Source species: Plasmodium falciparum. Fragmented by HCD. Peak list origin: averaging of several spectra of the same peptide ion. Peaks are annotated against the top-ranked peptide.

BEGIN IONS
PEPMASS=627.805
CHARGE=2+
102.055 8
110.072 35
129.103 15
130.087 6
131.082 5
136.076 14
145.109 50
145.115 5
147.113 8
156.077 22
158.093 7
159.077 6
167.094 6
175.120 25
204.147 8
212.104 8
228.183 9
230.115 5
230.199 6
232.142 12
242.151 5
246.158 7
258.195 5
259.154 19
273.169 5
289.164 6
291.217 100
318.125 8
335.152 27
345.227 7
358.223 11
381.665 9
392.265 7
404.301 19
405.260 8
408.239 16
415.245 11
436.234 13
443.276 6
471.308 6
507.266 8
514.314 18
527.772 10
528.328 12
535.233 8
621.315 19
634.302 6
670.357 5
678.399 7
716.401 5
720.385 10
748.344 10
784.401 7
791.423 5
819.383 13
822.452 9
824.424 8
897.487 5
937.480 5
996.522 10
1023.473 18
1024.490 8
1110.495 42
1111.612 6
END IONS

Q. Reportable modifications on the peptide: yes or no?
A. Yes, this peptide has an iTRAQ 4-plex tag on the N-terminus and carbamidomethylation on C9.

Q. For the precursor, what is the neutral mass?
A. In daltons, 1253.595, from (m/z − 1.00728) × 2.

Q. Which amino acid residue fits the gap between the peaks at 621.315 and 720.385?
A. The spacing comes out at 99.070. That corresponds to valine (V), residue mass 99.068.

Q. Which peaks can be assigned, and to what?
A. {"Imm-E": 102.055, "cleaved tag": 145.109, "y(1)-NH3": 158.093, "y(1)": 175.120, "a(1)": 204.147, "b(1)": 232.142, "b(2)": 289.164, "y(2)-NH3": 318.125, "y(2)": 335.152, "a(3)": 408.239, "b(3)": 436.234, "b(4)": 507.266, "y(4)": 535.233, "b(5)": 621.315, "y(5)": 634.302, "b(6)": 720.385, "y(6)": 748.344, "b(7)": 791.423, "y(7)": 819.383, "y(9)": 1023.473, "y(9) 13C": 1024.490}

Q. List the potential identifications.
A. [iTRAQ4plex]-SGFANVAEC[Carbamidomethyl]R
Estimated probability: 99%

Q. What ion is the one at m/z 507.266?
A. The peak at m/z 507.266 belongs to b(4), i.e. the first 4 residues (SGFA), charge 1+.

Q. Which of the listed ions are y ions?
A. y1, y2, y4, y5, y6, y7 and y9.